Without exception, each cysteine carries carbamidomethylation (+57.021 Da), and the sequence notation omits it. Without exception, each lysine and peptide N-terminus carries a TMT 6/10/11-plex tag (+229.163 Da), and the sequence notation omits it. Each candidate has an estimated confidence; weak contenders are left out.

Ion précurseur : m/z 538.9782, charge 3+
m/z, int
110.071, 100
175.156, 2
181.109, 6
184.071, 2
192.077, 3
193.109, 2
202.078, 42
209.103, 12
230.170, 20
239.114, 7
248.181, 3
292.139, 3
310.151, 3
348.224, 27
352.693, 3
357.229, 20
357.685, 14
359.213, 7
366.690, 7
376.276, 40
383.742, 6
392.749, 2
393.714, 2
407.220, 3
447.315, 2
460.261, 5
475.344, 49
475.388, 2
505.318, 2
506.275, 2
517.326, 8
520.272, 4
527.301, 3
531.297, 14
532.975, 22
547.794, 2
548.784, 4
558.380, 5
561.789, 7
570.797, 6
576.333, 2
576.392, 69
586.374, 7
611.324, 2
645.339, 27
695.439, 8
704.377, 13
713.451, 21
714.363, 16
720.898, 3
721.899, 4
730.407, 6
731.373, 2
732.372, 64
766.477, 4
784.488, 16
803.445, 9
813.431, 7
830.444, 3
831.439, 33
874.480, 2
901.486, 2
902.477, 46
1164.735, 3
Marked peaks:
- imm H, 110.071
- int(AH-28), 181.109
- int(AH), 209.103
- tag ion, 230.170
- int(HT), 239.114
- int(AHT-18), 292.139
- int(AHT), 310.151
- y4-18^2+, 348.224
- y4^2+, 357.229
- b1, 359.213
- y1, 376.276
- y5-18^2+, 383.742
- y5^2+, 392.749
- b2, 460.261
- y2, 475.344
- b8^2+, 520.272
- b3, 531.297
- precursor-18^3+, 532.975
- y3-18, 558.380
- b9-18^2+, 561.789
- b9^2+, 570.797
- y3, 576.392
- b10-18^2+, 611.324
- b4, 645.339
- y4-18, 695.439
- a5, 704.377
- y4, 713.451
- b5-18, 714.363
- b5, 732.372
- y5-18, 766.477
- y5, 784.488
- a6, 803.445
- b6-18, 813.431
- b6, 831.439
- a7, 874.480
- b7, 902.477
Putative peptide: ETANSVAHTVK [0.99]
Elemental formula: C64[13C]8H121N17[15N]2O22
Error: -0.9 ppm
Share of listed intensity explained: 83%
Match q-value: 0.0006
Precursor neutral mass: 1613.913 Da

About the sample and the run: Sample species: Chryseobacterium sp. P567. Sample conditions: strain: WX1; material: cells; time: 24 h; medium: doxycycline degradation medium. Proteins were cut into peptides with trypsin. Fragment spectra were generated by HCD and measured on Orbitrap Exploris 480.